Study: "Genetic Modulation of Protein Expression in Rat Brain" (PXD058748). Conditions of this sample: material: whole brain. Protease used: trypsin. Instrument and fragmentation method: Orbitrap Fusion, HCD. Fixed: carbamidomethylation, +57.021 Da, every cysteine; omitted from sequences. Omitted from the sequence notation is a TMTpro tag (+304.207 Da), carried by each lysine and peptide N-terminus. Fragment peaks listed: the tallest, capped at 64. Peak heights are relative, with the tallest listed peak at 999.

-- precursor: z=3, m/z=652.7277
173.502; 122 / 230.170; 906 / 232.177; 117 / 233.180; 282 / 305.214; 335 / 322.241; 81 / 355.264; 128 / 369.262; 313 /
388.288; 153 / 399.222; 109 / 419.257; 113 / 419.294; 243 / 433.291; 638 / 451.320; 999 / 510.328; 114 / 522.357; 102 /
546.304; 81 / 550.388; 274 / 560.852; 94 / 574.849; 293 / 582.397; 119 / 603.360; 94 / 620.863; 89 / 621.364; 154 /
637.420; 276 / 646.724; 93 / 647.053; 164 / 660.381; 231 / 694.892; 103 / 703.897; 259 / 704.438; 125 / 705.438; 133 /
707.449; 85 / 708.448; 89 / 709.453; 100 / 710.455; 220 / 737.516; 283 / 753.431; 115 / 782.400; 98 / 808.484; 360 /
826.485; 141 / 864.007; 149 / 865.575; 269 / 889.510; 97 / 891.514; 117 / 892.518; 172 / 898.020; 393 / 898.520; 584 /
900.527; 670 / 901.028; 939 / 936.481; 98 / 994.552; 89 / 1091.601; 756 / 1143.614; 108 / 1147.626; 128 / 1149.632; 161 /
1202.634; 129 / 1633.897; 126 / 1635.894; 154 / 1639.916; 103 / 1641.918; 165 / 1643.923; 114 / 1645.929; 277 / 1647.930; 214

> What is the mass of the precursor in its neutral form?
Subtract 1.00728 from the m/z and multiply the result by 3: 1955.161 Da.

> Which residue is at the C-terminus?
Residue: lysine (K).

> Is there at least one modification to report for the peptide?
No.

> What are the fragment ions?
451.320: y1 +K
550.388: y2 +V
637.420: y3 +S
808.484: y5 +GN
994.552: y7 +GE
1091.601: y8 +P
546.304: y8^2+
737.516: b1 +K
369.262: b1^2+
865.575: b2 +Q
433.291: b2^2+
510.328: b4^2+ +PG
574.849: b5^2+ +E
603.360: b6^2+ +G
660.381: b7^2+ +N
703.897: b8^2+ +S
753.431: b9^2+ +V
1202.634: y9-NH3
694.892: b8-H2O^2+
646.724: precursor-H2O^3+
647.053: precursor-NH3^3+
305.214: tag ion

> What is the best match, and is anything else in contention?
KQPGEGNSVK (confidence 99%)

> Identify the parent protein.
A-kinase anchor protein 7 isoforms delta and gamma (Akap7, Q6JP77), residues 328 to 337 (shared; other genes: 1).

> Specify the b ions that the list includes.
b1, b2, b4, b5, b6, b7, b8 and b9.

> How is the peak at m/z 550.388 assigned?
m/z 550.388 is labelled y2, which refers to the last 2 residues (VK), charge 1+.

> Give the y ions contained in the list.
y1, y2, y3, y5, y7 and y8.